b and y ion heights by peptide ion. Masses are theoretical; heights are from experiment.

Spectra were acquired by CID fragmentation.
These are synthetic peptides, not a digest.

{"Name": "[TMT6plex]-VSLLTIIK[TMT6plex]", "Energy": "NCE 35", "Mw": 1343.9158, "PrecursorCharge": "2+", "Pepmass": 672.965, "x": [329.239, 376.276, 416.271, 489.360, 529.355, 602.444, 642.439, 703.492, 743.486, 816.576, 856.570, 929.660, 969.655, 1016.692], "intensity": [35, 65, 39, 90, 63, 49, 81, 100, 52, 65, 43, 25, 41, 94], "label": ["b(1)", "y(1)", "b(2)", "y(2)", "b(3)", "y(3)", "b(4)", "y(4)", "b(5)", "y(5)", "b(6)", "y(6)", "b(7)", "y(7)"]}

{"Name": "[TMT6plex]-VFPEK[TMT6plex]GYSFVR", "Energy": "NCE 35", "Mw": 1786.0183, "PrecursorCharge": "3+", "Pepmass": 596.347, "x": [175.119, 274.187, 329.239, 421.256, 476.307, 508.288, 530.334, 543.319, 558.845, 573.360, 607.840, 640.376, 656.367, 671.351, 683.892, 702.402, 728.373, 729.901, 757.426, 806.961, 1085.630, 1311.726, 1458.794], "intensity": [8, 2, 25, 3, 23, 6, 15, 58, 17, 4, 4, 18, 34, 4, 43, 17, 8, 100, 78, 83, 1, 2, 1], "label": ["y(1)", "y(2)", "b(1)", "y(3)", "b(2)", "y(4)", "b(5)^2+", "y(7)^2+", "b(6)^2+", "b(3)", "y(8)^2+", "b(7)^2+", "y(9)^2+", "y(5)", "b(8)^2+", "b(4)", "y(6)", "y(10)^2+", "b(9)^2+", "b(10)^2+", "y(7)", "y(9)", "y(10)"]}

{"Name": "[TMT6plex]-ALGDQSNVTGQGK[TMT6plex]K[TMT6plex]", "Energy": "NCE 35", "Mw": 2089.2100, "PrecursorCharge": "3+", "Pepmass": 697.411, "x": [301.207, 367.270, 376.276, 395.781, 414.291, 459.810, 471.313, 488.321, 538.845, 586.340, 588.379, 645.401, 688.917, 714.398, 733.534, 752.946, 790.555, 801.430, 810.459, 838.970, 857.978, 895.512, 915.473, 918.614, 975.635, 1014.542, 1076.683, 1115.589, 1172.611, 1175.751, 1289.794, 1300.669, 1357.691, 1376.826], "intensity": [16, 2, 15, 9, 15, 6, 7, 25, 32, 79, 14, 13, 12, 13, 3, 100, 23, 9, 5, 39, 19, 45, 22, 7, 22, 11, 22, 5, 2, 3, 2, 3, 1, 1], "label": ["b(1)", "y(2)^2+", "y(1)", "y(3)^2+", "b(2)", "y(4)^2+", "b(3)", "y(5)^2+", "y(6)^2+", "b(4)", "y(7)^2+", "y(8)^2+", "y(9)^2+", "b(5)", "y(2)", "y(10)^2+", "y(3)", "b(6)", "y(11)^2+", "y(12)^2+", "b(13)^2+", "y(13)^2+", "b(7)", "y(4)", "y(5)", "b(8)", "y(6)", "b(9)", "b(10)", "y(7)", "y(8)", "b(11)", "b(12)", "y(9)"]}

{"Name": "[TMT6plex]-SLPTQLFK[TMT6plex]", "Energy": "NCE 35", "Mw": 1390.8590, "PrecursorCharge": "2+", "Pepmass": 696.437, "x": [317.202, 376.276, 430.286, 481.797, 523.344, 527.339, 538.339, 628.387, 636.428, 756.445, 764.487, 865.534, 869.529, 962.587, 1016.598, 1075.671], "intensity": [31, 18, 41, 1, 20, 2, 6, 4, 10, 11, 5, 7, 11, 100, 10, 8], "label": ["b(1)", "y(1)", "b(2)", "y(6)^2+", "y(2)", "b(3)", "y(7)^2+", "b(4)", "y(3)", "b(5)", "y(4)", "y(5)", "b(6)", "y(6)", "b(7)", "y(7)"]}

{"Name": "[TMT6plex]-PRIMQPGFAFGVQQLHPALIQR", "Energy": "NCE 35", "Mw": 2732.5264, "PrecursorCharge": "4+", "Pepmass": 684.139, "x": [242.166, 303.178, 349.221, 416.262, 417.751, 428.257, 474.293, 476.784, 502.956, 505.294, 526.635, 529.346, 538.322, 575.658, 578.829, 594.665, 596.408, 600.383, 602.352, 614.347, 627.016, 651.886, 669.702, 687.881, 697.436, 712.058, 716.392, 727.449, 735.737, 751.077, 753.931, 765.926, 773.431, 789.449, 803.111, 811.126, 829.956, 834.494, 853.812, 855.507, 862.983, 891.494, 893.985, 940.021, 947.578, 950.527, 1009.581, 1019.056, 1075.637, 1156.650, 1203.696, 1216.185, 1227.687, 1530.845], "intensity": [1, 2, 3, 3, 4, 9, 1, 1, 1, 11, 1, 7, 2, 2, 14, 2, 13, 9, 3, 20, 9, 6, 7, 7, 100, 1, 61, 5, 7, 2, 6, 27, 10, 7, 2, 7, 30, 36, 6, 13, 7, 5, 60, 12, 12, 50, 2, 4, 4, 2, 1, 1, 2, 2], "label": ["b(2)^2+", "y(2)", "y(6)^2+", "y(3)", "y(7)^2+", "b(5)^2+", "y(8)^2+", "b(6)^2+", "y(13)^3+", "b(7)^2+", "y(14)^3+", "y(4)", "y(9)^2+", "y(15)^3+", "b(8)^2+", "y(16)^3+", "b(3)", "y(5)", "y(10)^2+", "b(9)^2+", "y(17)^3+", "y(11)^2+", "y(18)^3+", "b(10)^2+", "y(6)", "b(17)^3+", "b(11)^2+", "b(4)", "b(18)^3+", "y(20)^3+", "y(13)^2+", "b(12)^2+", "b(19)^3+", "y(14)^2+", "y(21)^3+", "b(20)^3+", "b(13)^2+", "y(7)", "b(21)^3+", "b(5)", "y(15)^2+", "y(16)^2+", "b(14)^2+", "y(17)^2+", "y(8)", "b(15)^2+", "b(7)", "b(16)^2+", "y(9)", "b(8)", "y(10)", "b(20)^2+", "b(9)", "b(12)"]}

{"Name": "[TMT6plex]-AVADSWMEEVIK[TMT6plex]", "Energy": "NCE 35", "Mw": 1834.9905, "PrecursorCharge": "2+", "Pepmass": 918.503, "x": [301.207, 376.276, 400.276, 471.313, 489.360, 586.340, 588.428, 673.372, 717.471, 718.868, 846.513, 859.451, 977.554, 990.492, 1119.534, 1163.633, 1248.577, 1250.665, 1347.645, 1365.692, 1436.729, 1460.729, 1535.798], "intensity": [13, 37, 21, 11, 29, 100, 22, 16, 22, 6, 21, 22, 24, 17, 21, 16, 31, 90, 34, 14, 22, 24, 12], "label": ["b(1)", "y(1)", "b(2)", "b(3)", "y(2)", "b(4)", "y(3)", "b(5)", "y(4)", "y(10)^2+", "y(5)", "b(6)", "y(6)", "b(7)", "b(8)", "y(7)", "b(9)", "y(8)", "b(10)", "y(9)", "y(10)", "b(11)", "y(11)"]}

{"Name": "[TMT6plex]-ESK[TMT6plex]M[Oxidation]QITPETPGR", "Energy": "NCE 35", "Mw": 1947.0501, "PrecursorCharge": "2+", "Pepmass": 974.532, "x": [328.672, 329.193, 359.213, 430.241, 446.245, 596.344, 646.868, 656.336, 757.384, 759.916, 795.430, 803.503, 810.439, 870.468, 887.477, 950.538, 998.527, 1078.597, 1145.562, 1191.681, 1292.728, 1502.820, 1518.824, 1589.852, 1619.871, 1773.946], "intensity": [4, 18, 11, 60, 4, 4, 5, 100, 32, 5, 54, 18, 12, 14, 9, 5, 11, 7, 5, 14, 51, 2, 40, 5, 12, 4], "label": ["y(6)^2+", "y(3)", "b(1)", "y(4)", "b(2)", "b(6)^2+", "b(7)^2+", "y(6)", "y(7)", "b(9)^2+", "y(12)^2+", "b(3)", "b(10)^2+", "y(8)", "b(12)^2+", "b(4)", "y(9)", "b(5)", "y(10)", "b(6)", "b(7)", "y(11)", "b(9)", "y(12)", "b(10)", "b(12)"]}

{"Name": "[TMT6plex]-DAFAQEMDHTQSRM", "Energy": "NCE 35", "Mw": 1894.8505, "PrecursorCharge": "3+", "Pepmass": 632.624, "x": [306.159, 311.652, 345.197, 380.182, 393.191, 416.234, 437.695, 503.216, 521.250, 563.303, 567.737, 622.298, 634.340, 637.787, 667.285, 688.311, 740.819, 752.340, 759.357, 762.398, 776.338, 795.856, 873.907, 874.384, 891.441, 1005.424, 1022.481, 1134.467, 1137.508, 1262.525], "intensity": [12, 3, 14, 22, 14, 19, 13, 22, 43, 100, 13, 74, 9, 9, 7, 17, 1, 20, 51, 51, 12, 9, 4, 57, 61, 25, 13, 10, 57, 1], "label": ["y(2)", "y(5)^2+", "b(1)", "y(6)^2+", "y(3)", "b(2)", "y(7)^2+", "y(8)^2+", "y(4)", "b(3)", "y(9)^2+", "y(5)", "b(4)", "b(9)^2+", "y(11)^2+", "b(10)^2+", "y(12)^2+", "b(11)^2+", "y(6)", "b(5)", "y(13)^2+", "b(12)^2+", "b(13)^2+", "y(7)", "b(6)", "y(8)", "b(7)", "y(9)", "b(8)", "y(10)"]}